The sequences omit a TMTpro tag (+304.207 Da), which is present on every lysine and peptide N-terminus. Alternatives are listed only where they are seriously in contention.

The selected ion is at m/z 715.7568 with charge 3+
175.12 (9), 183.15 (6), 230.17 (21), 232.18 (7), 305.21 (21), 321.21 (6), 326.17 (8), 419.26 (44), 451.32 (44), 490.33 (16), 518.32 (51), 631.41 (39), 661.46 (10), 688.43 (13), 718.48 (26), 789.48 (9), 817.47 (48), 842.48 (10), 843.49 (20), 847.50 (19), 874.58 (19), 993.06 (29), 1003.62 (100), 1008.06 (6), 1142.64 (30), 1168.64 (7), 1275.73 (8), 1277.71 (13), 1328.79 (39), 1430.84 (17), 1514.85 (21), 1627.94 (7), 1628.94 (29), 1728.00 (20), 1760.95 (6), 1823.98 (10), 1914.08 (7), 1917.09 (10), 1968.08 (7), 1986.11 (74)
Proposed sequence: NVIGEPIDERGPIK
Conf.: confident, 99%
Modified residues: only the fixed ones
Molecular formula: C83[13C]14H163N21[15N]4O28
Precursor mass error: +1.6 ppm
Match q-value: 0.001
Organism: Mus musculus
Neutral mass: 2144.249 Da
Specificity: one end was not made by the enzyme
Residues the ladder does not order: P6-D8, P12-I13
Explained peaks:
  305.21 intact tag
  326.17 int(PID)
  419.26 b1
  451.32 y1
  490.33 a2
  518.32 b2
  631.41 b3
  661.46 y3
  688.43 b4
  718.48 y4
  789.48 a5
  817.47 b5
  874.58 y5
  1003.62 y6
  1142.64 b8
  1328.79 y9
  1514.85 y11
  1627.94 y12

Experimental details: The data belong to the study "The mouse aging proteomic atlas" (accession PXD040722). Source organism: Mus musculus. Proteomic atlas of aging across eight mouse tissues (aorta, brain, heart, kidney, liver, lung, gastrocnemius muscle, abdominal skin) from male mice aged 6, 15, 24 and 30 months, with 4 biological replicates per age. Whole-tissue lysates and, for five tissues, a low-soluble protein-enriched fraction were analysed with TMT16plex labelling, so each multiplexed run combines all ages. Recorded for this sample: strain: C57BL/6J; genotype: wild type; mixed in run: ages 6, 15, 24 and 30 months. Protease for the digest: trypsin. The experiment used Orbitrap Fusion Lumos as its mass spectrometer.